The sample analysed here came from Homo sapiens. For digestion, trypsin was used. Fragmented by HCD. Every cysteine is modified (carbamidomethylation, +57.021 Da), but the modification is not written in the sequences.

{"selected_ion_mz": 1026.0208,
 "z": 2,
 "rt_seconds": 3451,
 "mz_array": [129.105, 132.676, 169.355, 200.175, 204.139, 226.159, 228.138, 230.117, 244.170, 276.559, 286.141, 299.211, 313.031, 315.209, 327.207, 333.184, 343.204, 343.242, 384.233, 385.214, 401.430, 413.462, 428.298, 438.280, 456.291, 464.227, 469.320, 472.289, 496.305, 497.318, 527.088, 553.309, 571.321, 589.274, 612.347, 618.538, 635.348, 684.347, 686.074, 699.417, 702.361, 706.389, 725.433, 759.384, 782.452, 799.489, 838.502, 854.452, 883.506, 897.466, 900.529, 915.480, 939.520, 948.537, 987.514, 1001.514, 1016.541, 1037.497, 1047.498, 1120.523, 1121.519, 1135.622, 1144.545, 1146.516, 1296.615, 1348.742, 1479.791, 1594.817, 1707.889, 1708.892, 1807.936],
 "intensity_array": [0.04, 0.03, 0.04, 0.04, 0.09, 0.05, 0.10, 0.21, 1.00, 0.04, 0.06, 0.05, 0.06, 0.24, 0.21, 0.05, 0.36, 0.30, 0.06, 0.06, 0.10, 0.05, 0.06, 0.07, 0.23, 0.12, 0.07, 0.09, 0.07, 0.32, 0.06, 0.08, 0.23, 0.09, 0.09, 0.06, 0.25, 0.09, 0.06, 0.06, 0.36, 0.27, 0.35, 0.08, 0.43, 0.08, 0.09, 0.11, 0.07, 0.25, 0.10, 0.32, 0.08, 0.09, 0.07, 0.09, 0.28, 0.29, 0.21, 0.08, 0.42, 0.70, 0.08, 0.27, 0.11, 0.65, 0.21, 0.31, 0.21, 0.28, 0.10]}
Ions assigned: 244.170 y_2 | 343.242 y_3 | 472.289 y_4 | 635.348 y_5 | 706.389 y_6 | 1135.622 y_10 | 1348.742 y_13 | 1594.817 y_15 | 1707.889 y_16 | 854.452 y_16++ | 230.117 b_3 | 343.204 b_4 | 456.291 b_5 | 571.321 b_6 | 702.361 b_7 | 759.384 b_8 | 915.480 b_10 | 129.105 y_1-H2O | 226.159 y_2-H2O | 438.280 b_5-H2O | 553.309 b_6-H2O | 684.347 b_7-H2O | 897.466 b_10-H2O | 315.209 a_4 | 1016.541 parent-H2O++ | 1708.892 y_16 iso1
Hits:
  TAGILDMGGVSTQIAYEVPK via the M+1 peak (90%)
Elemental formula: C90H148N22O30S
Monoisotopic mass: 2049.0452 Da
Matched intensity: 57%
Source protein: Ectonucleoside triphosphate diphosphohydrolase 4 (ENTPD4, Q9Y227)
Residues: 266-285
Order not shown by the fragments: T1-G3, G9-V10, S11-I14, P19-K20